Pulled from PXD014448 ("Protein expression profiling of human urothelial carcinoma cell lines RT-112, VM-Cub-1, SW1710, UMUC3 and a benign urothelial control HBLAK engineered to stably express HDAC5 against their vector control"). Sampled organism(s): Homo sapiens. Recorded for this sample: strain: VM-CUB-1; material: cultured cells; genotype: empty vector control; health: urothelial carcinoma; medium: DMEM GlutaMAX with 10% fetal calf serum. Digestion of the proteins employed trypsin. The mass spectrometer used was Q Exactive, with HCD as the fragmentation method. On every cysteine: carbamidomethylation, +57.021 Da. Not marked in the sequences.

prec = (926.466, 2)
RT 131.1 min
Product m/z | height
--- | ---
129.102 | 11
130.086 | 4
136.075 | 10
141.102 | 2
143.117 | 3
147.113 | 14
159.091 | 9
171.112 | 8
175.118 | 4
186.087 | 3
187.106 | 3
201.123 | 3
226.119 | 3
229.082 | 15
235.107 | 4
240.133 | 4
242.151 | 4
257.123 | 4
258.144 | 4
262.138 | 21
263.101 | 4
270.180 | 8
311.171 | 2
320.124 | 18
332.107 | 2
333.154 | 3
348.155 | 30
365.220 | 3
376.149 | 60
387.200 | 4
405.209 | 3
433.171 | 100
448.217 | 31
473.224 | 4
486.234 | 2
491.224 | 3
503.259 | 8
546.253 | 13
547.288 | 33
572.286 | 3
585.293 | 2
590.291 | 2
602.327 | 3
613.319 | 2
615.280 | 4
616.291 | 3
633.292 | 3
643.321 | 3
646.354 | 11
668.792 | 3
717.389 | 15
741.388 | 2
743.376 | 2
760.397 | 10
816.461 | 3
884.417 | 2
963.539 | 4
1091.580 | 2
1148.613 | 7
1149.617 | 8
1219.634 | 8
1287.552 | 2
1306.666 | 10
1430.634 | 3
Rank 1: (+42.01)-ADFGISAGQFVAVVWDK
Probability: 99%
Could also be: nothing close
PTMs: acetylation on the N-terminus; Formula: C87H126N20O25; Share of listed intensity explained: 83%; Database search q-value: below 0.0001; Protein: Anamorsin (CIAPIN1, Q6FI81); Taxon: Homo sapiens
Marked peaks:
y1-H2O: 129.102
y1-NH3: 130.086
int. GI-CO: 143.117
y1: 147.113
imm W: 159.091
int. GI: 171.112
int. GQ: 186.087
int. IS: 201.123
b2: 229.082
int. DF-CO: 235.107
int. GIS-H2O: 240.133
int. AGQ: 257.123
int. GIS: 258.144
y2: 262.138
int. DF: 263.101
int. VAV: 270.180
int. DFG: 320.124
int. GQF: 333.154
a3: 348.155
b3: 376.149
int. FGIS: 405.209
b4: 433.171
y3: 448.217
b5: 546.253
y4: 547.288
b6-H2O: 615.280
b6: 633.292
y5: 646.354
y6: 717.389
y7: 816.461
y8: 963.539
y9: 1091.580
y10: 1148.613
y10+i: 1149.617
y11: 1219.634
y12: 1306.666